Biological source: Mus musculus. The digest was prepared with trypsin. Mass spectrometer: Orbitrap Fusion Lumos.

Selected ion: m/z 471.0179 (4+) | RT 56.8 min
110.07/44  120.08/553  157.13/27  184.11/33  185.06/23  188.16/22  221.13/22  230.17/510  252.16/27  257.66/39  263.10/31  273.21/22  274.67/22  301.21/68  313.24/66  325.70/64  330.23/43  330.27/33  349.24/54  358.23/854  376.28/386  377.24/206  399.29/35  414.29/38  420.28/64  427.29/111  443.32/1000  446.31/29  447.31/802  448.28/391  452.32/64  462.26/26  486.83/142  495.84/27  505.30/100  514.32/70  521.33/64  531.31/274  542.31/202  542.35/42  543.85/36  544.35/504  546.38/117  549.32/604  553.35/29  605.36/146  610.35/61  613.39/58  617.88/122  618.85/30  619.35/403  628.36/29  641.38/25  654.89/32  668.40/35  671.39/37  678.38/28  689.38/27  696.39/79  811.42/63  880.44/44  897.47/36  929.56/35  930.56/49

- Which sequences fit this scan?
  (+229.16)-FATFDS(+79.97)K(+229.16)VAK(+229.16)
Probability correct: 99%

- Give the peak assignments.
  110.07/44 [?]  120.08/553 [imm F]  157.13/27 [?]  184.11/33 [?]  185.06/23 [?]  188.16/22 [?]  221.13/22 [?]  230.17/510 [intact tag]  252.16/27 [?]  257.66/39 [?]  263.10/31 [FD internal]  273.21/22 [?]  274.67/22 [?]  301.21/68 [?]  313.24/66 [?]  325.70/64 [?]  330.23/43 [?]  330.27/33 [?]  349.24/54 [a1]  358.23/854 [?]  376.28/386 [y1]  377.24/206 [b1]  399.29/35 [?]  414.29/38 [?]  420.28/64 [a2]  427.29/111 [?]  443.32/1000 [?]  446.31/29 [?]  447.31/802 [y2]  448.28/391 [b2]  452.32/64 [y4++]  462.26/26 [?]  486.83/142 [y5-H3PO4++]  495.84/27 [?]  505.30/100 [?]  514.32/70 [?]  521.33/64 [a3]  531.31/274 [b3-H2O]  542.31/202 [?]  542.35/42 [?]  543.85/36 [?]  544.35/504 [y6-H3PO4++]  546.38/117 [y3]  549.32/604 [b3]  553.35/29 [?]  605.36/146 [?]  610.35/61 [?]  613.39/58 [?]  617.88/122 [y7-H3PO4++]  618.85/30 [?]  619.35/403 [b7-H3PO4++]  628.36/29 [?]  641.38/25 [?]  654.89/32 [?]  668.40/35 [a4]  671.39/37 [?]  678.38/28 [b4-H2O]  689.38/27 [?]  696.39/79 [b4]  811.42/63 [b5]  880.44/44 [b6-H3PO4]  897.47/36 [?]  929.56/35 [?]  930.56/49 [?]